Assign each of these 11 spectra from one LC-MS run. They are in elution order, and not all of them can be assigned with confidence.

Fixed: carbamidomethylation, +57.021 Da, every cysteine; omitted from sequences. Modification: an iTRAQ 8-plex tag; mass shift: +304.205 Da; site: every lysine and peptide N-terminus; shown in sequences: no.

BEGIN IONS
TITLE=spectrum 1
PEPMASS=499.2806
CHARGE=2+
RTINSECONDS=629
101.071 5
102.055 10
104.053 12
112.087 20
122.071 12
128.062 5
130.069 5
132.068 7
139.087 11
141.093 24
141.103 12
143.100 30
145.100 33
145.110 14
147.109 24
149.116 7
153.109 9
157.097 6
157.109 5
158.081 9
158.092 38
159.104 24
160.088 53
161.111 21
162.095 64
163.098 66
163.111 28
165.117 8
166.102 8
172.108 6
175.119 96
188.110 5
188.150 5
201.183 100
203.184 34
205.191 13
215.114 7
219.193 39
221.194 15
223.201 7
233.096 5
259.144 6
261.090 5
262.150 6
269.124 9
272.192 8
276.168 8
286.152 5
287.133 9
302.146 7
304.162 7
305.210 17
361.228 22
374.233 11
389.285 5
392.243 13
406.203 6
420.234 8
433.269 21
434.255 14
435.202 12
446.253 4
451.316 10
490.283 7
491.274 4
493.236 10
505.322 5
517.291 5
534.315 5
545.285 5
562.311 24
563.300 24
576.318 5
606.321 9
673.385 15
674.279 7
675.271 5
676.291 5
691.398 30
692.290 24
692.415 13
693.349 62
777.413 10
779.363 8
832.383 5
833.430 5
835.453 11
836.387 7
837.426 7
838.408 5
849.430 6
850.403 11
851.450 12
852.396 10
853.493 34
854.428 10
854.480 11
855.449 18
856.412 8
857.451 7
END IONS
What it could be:
#1 SLSSSGR (prob. 45%)
Peak identities:
- 112.087: imm. R-NH3
- 157.109: y1-H2O
- 158.092: y1-NH3
- 175.119: y1
- 215.114: y2-NH3
- 302.146: y3-NH3
- 305.210: cleaved tag
- 392.243: b1
- 406.203: y4
- 490.283: prec-H2O++
- 493.236: y5
- 505.322: b2
- 606.321: y6

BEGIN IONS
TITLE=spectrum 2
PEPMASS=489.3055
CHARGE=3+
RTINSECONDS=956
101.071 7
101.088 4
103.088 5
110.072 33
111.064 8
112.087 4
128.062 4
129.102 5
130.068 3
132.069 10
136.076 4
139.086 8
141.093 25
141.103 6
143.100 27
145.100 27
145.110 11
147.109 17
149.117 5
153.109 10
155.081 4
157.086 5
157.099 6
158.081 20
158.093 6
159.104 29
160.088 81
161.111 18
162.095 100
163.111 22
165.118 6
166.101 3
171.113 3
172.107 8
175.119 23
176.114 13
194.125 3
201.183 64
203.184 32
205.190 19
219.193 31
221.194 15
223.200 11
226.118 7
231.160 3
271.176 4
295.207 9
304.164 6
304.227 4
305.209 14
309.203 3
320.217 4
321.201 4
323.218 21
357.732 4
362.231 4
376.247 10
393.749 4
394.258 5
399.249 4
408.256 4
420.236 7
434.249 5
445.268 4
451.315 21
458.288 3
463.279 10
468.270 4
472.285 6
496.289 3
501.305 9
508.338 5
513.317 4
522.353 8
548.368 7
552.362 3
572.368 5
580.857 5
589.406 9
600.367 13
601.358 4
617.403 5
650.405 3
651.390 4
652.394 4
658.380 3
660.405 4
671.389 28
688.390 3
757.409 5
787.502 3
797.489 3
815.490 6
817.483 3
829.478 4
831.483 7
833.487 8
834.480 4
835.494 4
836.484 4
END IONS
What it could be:
#1 RGVPTQAK as its M+1 isotope (prob. 60%)
Peak identities:
- 101.071: imm. Q
- 112.087: imm. R-NH3
- 231.160: b1++
- 305.209: cleaved tag
- 309.203: b3++
- 357.732: b4++
- 399.249: b5-H2O++
- 408.256: b5++
- 451.315: y1
- 463.279: b6-H2O++
- 472.285: b6++
- 501.305: b2-NH3
- 522.353: y2
- 589.406: a3
- 600.367: b3-NH3
- 617.403: b3
- 650.405: y3
- 787.502: a5
- 797.489: b5-H2O
- 815.490: b5
- 831.483: y5-NH3

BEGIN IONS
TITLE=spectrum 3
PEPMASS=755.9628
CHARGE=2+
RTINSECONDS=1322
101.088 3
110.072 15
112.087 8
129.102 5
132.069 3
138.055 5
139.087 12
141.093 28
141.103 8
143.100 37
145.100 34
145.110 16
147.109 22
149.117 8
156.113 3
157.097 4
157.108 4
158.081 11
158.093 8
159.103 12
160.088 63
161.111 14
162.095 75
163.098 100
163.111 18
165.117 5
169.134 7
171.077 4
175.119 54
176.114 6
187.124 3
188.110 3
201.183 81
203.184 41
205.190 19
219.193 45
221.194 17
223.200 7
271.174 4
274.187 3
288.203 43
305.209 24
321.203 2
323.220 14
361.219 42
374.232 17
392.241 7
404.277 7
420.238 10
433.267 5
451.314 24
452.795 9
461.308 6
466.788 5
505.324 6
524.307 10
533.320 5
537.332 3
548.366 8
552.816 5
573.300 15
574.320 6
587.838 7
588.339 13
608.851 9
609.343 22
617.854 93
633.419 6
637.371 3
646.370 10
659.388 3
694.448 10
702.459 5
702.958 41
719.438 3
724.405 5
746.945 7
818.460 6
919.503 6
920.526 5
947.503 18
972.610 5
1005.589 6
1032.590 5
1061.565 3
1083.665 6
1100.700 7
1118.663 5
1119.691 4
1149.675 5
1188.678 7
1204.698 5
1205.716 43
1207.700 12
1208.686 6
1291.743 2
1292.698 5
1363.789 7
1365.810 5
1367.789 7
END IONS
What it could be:
#1 SLKPDSVR as its M+1 isotope (prob. 75%)
Peak identities:
- 112.087: imm. R-NH3
- 157.108: y1-H2O
- 158.093: y1-NH3
- 175.119: y1
- 274.187: y2
- 305.209: cleaved tag
- 361.219: y3
- 392.241: b1
- 505.324: b2
- 573.300: y5
- 746.945: prec-NH3++
- 1005.589: y6
- 1118.663: y7

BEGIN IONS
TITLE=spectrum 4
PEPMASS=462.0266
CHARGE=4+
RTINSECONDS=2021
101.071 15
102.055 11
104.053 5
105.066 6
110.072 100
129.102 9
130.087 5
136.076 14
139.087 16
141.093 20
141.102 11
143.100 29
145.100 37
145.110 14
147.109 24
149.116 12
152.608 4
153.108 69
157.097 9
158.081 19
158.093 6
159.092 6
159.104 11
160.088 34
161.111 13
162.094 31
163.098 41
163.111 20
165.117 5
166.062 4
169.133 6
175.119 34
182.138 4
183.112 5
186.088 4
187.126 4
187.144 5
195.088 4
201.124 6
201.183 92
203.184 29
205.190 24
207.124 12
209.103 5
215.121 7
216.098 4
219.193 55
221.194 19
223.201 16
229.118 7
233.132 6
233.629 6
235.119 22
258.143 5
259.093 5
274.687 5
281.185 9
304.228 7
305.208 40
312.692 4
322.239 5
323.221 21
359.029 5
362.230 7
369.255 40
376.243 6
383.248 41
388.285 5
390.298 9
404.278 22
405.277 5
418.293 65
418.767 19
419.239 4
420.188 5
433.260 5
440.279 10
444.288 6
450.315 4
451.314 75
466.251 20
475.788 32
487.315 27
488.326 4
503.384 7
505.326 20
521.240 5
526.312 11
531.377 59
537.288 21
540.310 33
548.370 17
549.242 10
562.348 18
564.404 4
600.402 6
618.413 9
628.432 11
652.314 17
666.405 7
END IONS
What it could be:
#1 LLPHANEVSQK as its M+1 isotope (prob. 98%)
Calculated mass: 1843.0777 Da
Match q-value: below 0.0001
Species: Homo sapiens
Order taken from the database: S9-Q10
Peak identities:
- 101.071: imm. Q
- 102.055: imm. E
- 110.072: imm. H
- 383.248: b4++
- 390.298: a1
- 418.293: b1
- 418.767: b5++
- 419.239: LPHA internal
- 451.314: y1
- 475.788: b6++
- 503.384: a2
- 531.377: b2
- 540.310: b7++
- 549.242: PHANE internal
- 562.348: y2-NH3
- 628.432: b3
- 666.405: y3

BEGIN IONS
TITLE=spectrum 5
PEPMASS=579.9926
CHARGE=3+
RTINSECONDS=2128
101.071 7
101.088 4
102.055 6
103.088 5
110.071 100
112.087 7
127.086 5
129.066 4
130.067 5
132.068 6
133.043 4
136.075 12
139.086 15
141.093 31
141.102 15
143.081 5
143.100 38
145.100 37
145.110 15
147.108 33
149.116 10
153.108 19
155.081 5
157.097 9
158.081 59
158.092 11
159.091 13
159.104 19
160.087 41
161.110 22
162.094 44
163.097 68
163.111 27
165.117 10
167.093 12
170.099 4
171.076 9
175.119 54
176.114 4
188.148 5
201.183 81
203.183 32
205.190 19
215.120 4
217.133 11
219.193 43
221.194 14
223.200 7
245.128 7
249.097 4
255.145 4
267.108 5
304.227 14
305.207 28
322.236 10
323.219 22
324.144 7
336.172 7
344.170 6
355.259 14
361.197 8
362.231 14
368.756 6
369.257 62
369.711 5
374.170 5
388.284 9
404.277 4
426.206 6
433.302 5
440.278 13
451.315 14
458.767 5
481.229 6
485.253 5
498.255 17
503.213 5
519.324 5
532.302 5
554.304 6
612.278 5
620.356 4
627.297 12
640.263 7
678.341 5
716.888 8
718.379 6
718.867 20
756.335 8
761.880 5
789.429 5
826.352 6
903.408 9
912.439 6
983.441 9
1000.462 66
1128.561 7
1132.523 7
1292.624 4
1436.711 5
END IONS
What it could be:
#1 KPFEEHWR as its M+1 isotope (prob. 99%)
Calculated mass: 1735.9619 Da
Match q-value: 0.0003
Species: Homo sapiens
Order taken from the database: none
Peak identities:
- 102.055: imm. E
- 110.071: imm. H
- 112.087: imm. R-NH3
- 158.092: y1-NH3
- 159.091: imm. W
- 175.119: y1
- 344.170: y2-NH3
- 361.197: y2
- 369.257: b1++
- 374.170: PFE internal
- 481.229: y3-NH3
- 498.255: y3
- 503.213: PFEE internal
- 620.356: b5++
- 627.297: y4
- 756.335: y5
- 826.352: PFEEHW internal
- 903.408: y6
- 983.441: y7-NH3
- 1000.462: y7

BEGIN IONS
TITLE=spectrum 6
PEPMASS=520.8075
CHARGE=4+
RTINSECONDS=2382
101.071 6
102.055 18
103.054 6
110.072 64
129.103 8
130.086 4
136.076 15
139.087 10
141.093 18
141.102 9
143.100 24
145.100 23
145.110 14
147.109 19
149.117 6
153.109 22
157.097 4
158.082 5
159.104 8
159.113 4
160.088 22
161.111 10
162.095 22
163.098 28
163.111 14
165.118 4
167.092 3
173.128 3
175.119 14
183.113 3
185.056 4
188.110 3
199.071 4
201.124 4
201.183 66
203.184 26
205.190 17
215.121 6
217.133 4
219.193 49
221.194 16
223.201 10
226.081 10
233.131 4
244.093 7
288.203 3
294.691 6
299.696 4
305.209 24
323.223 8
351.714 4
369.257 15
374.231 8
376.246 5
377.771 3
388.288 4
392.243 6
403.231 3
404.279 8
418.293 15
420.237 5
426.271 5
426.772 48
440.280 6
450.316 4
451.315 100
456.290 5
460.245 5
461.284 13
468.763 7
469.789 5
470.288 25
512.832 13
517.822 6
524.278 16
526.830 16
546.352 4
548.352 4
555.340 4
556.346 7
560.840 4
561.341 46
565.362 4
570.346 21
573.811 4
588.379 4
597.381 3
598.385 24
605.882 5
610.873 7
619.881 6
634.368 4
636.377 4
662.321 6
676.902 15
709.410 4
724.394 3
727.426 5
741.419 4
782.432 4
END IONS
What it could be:
#1 KDSLSVNEFK as its M+1 isotope (prob. 95%)
Calculated mass: 2078.2140 Da
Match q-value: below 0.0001
Species: Homo sapiens
Order taken from the database: none
Peak identities:
- 102.055: imm. E
- 299.696: y2++
- 305.209: cleaved tag
- 369.257: b1++
- 426.772: b2++
- 451.315: y1
- 461.284: b3-H2O++
- 470.288: b3++
- 517.822: b4-H2O++
- 526.830: b4++
- 561.341: b5-H2O++
- 570.346: b5++
- 598.385: y2
- 610.873: b6-H2O++
- 619.881: b6++
- 676.902: b7++
- 709.410: y3-H2O
- 727.426: y3
- 741.419: b8++

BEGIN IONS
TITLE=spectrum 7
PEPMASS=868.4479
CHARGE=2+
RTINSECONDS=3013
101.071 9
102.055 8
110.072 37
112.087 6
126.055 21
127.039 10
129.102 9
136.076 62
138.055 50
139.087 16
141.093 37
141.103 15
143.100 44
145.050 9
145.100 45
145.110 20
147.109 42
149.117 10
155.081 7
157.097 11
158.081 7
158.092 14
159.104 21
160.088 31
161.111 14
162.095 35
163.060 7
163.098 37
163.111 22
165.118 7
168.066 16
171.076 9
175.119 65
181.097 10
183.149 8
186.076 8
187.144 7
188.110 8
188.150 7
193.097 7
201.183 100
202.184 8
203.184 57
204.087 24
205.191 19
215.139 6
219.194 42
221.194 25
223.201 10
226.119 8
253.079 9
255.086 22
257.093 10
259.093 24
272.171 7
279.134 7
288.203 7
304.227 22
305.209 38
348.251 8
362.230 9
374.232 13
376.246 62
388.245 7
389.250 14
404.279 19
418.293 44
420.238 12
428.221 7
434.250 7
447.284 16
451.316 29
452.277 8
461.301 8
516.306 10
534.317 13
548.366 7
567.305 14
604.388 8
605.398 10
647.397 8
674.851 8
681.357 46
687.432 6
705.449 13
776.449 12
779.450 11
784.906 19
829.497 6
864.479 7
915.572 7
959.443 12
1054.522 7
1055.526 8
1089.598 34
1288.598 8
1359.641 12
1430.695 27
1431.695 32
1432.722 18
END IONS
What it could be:
#1 AASLEYDYETIR as its M+1 isotope (prob. 99%)
Calculated mass: 1733.8779 Da
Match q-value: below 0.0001
Species: Homo sapiens
Order taken from the database: Y6-D7, Y8-E9
Peak identities:
- 102.055: imm. E
- 112.087: imm. R-NH3
- 136.076: imm. Y
- 158.092: y1-NH3
- 175.119: y1
- 288.203: y2
- 305.209: cleaved tag
- 348.251: a1
- 376.246: b1
- 389.250: y3
- 447.284: b2
- 516.306: b3-H2O
- 534.317: b3
- 647.397: b4
- 681.357: y5
- 776.449: b5
- 959.443: y7
- 1054.522: b7
- 1055.526: b7 isotope
- 1288.598: y10
- 1359.641: y11

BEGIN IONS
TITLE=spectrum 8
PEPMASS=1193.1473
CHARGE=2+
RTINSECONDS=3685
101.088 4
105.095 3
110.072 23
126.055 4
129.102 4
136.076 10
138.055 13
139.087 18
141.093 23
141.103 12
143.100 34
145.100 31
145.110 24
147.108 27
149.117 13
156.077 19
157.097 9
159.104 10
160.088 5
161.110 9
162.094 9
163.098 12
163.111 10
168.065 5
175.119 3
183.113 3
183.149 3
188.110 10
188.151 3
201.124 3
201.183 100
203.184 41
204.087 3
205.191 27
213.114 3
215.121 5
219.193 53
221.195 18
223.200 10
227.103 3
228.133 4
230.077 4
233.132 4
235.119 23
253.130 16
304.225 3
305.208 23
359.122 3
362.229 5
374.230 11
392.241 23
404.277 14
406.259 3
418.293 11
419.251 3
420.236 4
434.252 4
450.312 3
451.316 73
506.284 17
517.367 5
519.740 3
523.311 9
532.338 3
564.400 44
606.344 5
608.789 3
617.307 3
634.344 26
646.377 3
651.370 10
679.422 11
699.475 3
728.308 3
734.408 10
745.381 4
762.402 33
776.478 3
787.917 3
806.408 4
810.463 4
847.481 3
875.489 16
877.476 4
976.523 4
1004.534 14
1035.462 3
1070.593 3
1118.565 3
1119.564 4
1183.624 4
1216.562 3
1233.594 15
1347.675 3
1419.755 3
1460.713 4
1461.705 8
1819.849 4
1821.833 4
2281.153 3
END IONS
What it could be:
#1 SNQQLENDLNLMDIK as its M+2 isotope (prob. 98%)
Calculated mass: 2382.2674 Da
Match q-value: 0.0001
Species: Homo sapiens
Order taken from the database: L9-N10
Peak identities:
- 305.208: cleaved tag
- 392.241: b1
- 451.316: y1
- 506.284: b2
- 564.400: y2
- 606.344: a3
- 617.307: b3-NH3
- 634.344: b3
- 679.422: y3
- 734.408: a4
- 745.381: b4-NH3
- 762.402: b4
- 810.463: y4
- 875.489: b5
- 976.523: a6
- 1004.534: b6
- 1118.565: b7
- 1119.564: b7 isotope
- 1183.624: prec-NH3++
- 1216.562: b8-NH3
- 1233.594: b8
- 1460.713: b10
- 1461.705: b10 isotope
- 1819.849: b13

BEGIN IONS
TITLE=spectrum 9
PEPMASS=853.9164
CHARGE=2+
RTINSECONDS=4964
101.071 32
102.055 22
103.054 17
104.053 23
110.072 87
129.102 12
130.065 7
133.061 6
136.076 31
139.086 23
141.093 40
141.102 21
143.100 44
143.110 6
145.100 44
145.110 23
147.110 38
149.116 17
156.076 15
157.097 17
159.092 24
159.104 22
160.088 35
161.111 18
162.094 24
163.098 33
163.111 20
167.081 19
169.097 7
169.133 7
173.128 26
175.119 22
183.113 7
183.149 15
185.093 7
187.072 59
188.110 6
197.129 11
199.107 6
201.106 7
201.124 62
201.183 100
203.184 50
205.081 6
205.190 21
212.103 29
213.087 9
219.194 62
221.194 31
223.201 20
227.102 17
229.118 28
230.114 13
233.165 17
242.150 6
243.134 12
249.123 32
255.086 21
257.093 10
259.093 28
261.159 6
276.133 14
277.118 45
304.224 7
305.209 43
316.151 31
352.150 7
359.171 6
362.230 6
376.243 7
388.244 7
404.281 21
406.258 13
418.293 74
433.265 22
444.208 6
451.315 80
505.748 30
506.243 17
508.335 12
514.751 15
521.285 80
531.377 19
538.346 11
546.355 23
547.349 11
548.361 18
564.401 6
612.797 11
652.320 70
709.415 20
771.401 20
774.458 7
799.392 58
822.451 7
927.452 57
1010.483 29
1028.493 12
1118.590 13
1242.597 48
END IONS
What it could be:
#1 TDMFQTVDLFEG (prob. 99%)
Calculated mass: 1705.8176 Da
Precursor mass error: +0.4 ppm
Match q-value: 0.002
Species: Homo sapiens
Order taken from the database: V7-D8, E11-G12
Peak identities:
- 101.071: imm. Q
- 102.055: imm. E
- 104.053: imm. M
- 187.072: y2-H2O
- 205.081: y2
- 305.209: cleaved tag
- 352.150: y3
- 406.258: b1
- 521.285: b2
- 652.320: b3
- 771.401: a4
- 799.392: b4
- 927.452: b5
- 1010.483: b6-H2O
- 1028.493: b6
- 1242.597: b8

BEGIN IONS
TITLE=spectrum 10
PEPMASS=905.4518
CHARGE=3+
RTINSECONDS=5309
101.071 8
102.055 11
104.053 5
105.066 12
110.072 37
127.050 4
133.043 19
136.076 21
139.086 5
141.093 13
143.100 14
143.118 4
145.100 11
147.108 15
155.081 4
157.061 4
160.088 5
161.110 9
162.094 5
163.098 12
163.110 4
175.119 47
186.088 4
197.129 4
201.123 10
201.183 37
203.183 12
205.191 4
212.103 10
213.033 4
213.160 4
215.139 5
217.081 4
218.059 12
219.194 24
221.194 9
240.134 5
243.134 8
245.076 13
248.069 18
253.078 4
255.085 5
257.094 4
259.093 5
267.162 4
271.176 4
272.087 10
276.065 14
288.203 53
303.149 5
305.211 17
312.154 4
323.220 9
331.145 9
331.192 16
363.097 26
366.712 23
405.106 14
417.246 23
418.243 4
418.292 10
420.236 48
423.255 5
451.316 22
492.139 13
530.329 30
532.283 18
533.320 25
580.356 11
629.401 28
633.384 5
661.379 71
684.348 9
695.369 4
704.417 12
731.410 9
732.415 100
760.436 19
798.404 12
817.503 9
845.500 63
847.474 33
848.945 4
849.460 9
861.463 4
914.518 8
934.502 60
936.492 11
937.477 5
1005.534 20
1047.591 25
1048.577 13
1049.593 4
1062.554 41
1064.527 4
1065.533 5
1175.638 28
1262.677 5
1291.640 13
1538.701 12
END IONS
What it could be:
#1 DLQAICGISCDELSSMVLELR as its M+1 isotope (prob. 99%)
Calculated mass: 2712.3439 Da
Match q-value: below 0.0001
Species: Homo sapiens
Order taken from the database: D11-E12
Peak identities:
- 101.071: imm. Q
- 102.055: imm. E
- 104.053: imm. M
- 133.043: imm. C(cam)
- 175.119: y1
- 201.123: IS internal
- 213.160: VL internal
- 215.139: EL-CO internal
- 217.081: DE-CO internal
- 218.059: CG internal
- 243.134: EL internal
- 245.076: DE internal
- 248.069: SC internal
- 271.176: y2-NH3
- 276.065: CD internal
- 288.203: y2
- 305.211: cleaved tag
- 331.145: ICG internal
- 363.097: SCD internal
- 405.106: CDE internal
- 417.246: y3
- 420.236: b1
- 492.139: SCDE internal
- 530.329: y4
- 533.320: b2
- 629.401: y5
- 633.384: a3
- 661.379: b3
- 732.415: b4
- 760.436: y6
- 817.503: a5
- 845.500: b5
- 847.474: y7
- 934.502: y8
- 1005.534: b6
- 1047.591: y9
- 1062.554: b7
- 1175.638: b8
- 1262.677: b9
- 1291.640: y11
- 1538.701: y13

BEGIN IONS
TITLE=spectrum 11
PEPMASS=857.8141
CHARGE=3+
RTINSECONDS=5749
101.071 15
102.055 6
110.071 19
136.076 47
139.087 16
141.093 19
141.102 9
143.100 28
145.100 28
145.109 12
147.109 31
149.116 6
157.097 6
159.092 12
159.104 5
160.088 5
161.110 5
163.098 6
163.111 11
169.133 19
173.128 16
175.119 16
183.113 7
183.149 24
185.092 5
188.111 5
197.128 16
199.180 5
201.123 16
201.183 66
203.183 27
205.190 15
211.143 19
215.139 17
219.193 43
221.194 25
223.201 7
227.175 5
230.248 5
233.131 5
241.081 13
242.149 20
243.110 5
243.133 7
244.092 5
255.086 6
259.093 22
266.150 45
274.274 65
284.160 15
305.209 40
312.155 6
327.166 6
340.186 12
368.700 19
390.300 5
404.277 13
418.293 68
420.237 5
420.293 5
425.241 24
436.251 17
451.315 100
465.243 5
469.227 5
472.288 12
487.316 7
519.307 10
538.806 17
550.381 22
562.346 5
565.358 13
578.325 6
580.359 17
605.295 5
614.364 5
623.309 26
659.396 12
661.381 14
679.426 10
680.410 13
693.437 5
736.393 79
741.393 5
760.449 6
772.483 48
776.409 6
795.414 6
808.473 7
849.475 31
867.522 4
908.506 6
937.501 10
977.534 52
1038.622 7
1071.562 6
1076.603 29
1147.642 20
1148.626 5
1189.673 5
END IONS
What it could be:
#1 CSALLQVIFSPLEEEVK as its M+1 isotope (prob. 99%)
Calculated mass: 2569.4287 Da
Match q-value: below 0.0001
Order taken from the database: S2-A3, F9-S10, P11-L12
Peak identities:
- 101.071: imm. Q
- 102.055: imm. E
- 305.209: cleaved tag
- 340.186: PLE internal
- 451.315: y1
- 465.243: b1
- 469.227: PLEE internal
- 550.381: y2
- 605.295: b3-H2O
- 623.309: b3
- 679.426: y3
- 736.393: b4
- 808.473: y4
- 849.475: b5
- 937.501: y5
- 977.534: b6
- 1076.603: b7
- 1147.642: y7
- 1189.673: b8

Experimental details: The material is from Homo sapiens. Conditions of this sample: material: uterosacral ligament connective tissue. The peptides result from digestion with trypsin. Acquired on Q Exactive.